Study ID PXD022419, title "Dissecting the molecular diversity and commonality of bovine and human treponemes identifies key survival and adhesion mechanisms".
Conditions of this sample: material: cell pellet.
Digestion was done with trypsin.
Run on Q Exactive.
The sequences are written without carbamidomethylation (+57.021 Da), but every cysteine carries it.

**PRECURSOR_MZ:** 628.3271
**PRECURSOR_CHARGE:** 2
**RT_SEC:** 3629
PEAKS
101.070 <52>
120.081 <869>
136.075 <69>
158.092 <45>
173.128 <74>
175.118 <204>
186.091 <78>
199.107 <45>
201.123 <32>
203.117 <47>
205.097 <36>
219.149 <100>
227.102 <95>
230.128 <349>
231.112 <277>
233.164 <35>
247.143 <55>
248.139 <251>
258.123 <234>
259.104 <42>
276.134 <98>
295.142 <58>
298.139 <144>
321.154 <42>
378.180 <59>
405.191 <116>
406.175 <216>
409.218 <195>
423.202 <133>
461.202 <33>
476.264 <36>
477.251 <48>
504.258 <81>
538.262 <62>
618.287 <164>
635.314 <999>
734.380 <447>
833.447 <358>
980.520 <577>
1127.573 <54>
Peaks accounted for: {"101.070": "a(1)", "120.081": "Imm-F", "136.075": "Imm-Y", "158.092": "y(1)-NH3", "175.118": "y(1)", "199.107": "int(PE-CO)", "219.149": "int(FV-CO)", "227.102": "int(PE)", "247.143": "int(FV)", "248.139": "a(2)", "258.123": "b(2)-H2O", "259.104": "b(2)-NH3", "276.134": "b(2)", "295.142": "int(FF)", "298.139": "int(PEA)", "321.154": "y(2)-NH3", "405.191": "b(3)-H2O", "406.175": "b(3)-NH3", "409.218": "y(3)", "423.202": "b(3)", "461.202": "int(PEAY)", "504.258": "b(4)-H2O", "538.262": "y(4)", "618.287": "y(5)-NH3", "635.314": "y(5)", "734.380": "y(6)", "833.447": "y(7)", "980.520": "y(8)", "1127.573": "y(9)"}
Putative IDs:
  QFFVVPEAYR - 99%
PTMs: none
Calculated monoisotopic mass: 1254.6397 Da
Bonds covered: 8 of 9
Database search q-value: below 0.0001